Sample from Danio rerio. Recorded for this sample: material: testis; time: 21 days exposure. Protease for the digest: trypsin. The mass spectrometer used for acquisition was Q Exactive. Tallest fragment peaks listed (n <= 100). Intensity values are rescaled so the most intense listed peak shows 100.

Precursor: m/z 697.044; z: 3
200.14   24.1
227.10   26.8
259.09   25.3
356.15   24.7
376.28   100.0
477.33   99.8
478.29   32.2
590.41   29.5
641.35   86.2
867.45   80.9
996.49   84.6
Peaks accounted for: int. PE = 227.10, int. EE = 259.09, int. PEE = 356.15, y1 = 376.28, y2 = 477.33, b2 = 478.29, y3 = 590.41, b3 = 641.35, b5 = 867.45, b6 = 996.49
Possible sequences: {"[+229.1629]-TFYPEEVSSMVLTK[+229.1629]": 0.99}
Formula: C90[13C]8H155N17[15N]2O28S
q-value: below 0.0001
From protein: Heat shock cognate 71 kDa protein (hspa8b, F1R9V3)
Organism: Danio rerio
Neutral mass: 2088.110 Da
Order not shown by the fragments: T1-F2, P4-E5, V7-V11